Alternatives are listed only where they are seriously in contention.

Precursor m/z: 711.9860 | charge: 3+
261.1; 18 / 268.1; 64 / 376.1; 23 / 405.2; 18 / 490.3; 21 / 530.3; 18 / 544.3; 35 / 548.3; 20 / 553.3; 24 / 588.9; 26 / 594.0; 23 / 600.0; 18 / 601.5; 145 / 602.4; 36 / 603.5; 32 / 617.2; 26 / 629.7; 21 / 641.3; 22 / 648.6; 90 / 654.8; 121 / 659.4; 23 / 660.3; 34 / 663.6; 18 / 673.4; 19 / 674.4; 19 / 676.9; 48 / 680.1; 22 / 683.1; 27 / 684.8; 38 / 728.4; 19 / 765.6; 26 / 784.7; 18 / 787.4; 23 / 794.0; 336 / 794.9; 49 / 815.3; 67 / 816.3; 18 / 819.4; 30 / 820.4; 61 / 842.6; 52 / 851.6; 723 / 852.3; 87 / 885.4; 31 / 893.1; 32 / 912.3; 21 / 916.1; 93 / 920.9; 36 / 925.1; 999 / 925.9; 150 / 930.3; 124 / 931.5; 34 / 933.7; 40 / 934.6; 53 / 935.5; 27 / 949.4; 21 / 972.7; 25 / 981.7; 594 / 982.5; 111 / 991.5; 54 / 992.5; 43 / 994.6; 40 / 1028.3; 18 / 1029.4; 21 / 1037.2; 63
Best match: ATLFDGSFHEVDSSEM(ox)AFK (high)
Modified residues: oxidation on M16; Chemical formula: C94H136N22O33S; Bond coverage: 13 of 18; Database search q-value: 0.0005; Protein's organism: Mesomycoplasma hyopneumoniae; Precursor neutral mass: 2132.936 Da; Order not fixed by the main ion series: A1-T2, S7-F8, H9-E10, E15-M16
Marked peaks: 268.1 -> b3-H2O; 548.3 -> b5; 553.3 -> b10++; 641.3 -> y5; 648.6 -> y11++; 654.8 -> y17+++; 660.3 -> b12++; 765.6 -> y13++; 794.0 -> y14++; 815.3 -> y7; 816.3 -> y7 isotope; 851.6 -> y15++; 885.4 -> b16++; 916.1 -> y16-H2O++; 920.9 -> b17++; 925.1 -> y16++; 930.3 -> y8; 931.5 -> y8 isotope; 981.7 -> y17++; 994.6 -> b18++; 1029.4 -> y9

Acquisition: Organisms in this study: Mesomycoplasma hyopneumoniae 232 and Mycoplasma feriruminatoris. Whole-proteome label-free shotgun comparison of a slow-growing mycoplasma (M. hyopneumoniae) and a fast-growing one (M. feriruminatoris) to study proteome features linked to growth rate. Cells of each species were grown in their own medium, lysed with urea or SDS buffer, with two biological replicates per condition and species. The sample: strain: 232; material: cells; medium: Hayflick medium without glucose with 0.5% sodium pyruvate; time: 48 h growth. The proteins had been digested by trypsin. Instrument and fragmentation method: LTQ Orbitrap Velos, CID. Expect fragment mass errors of up to 0.5 m/z.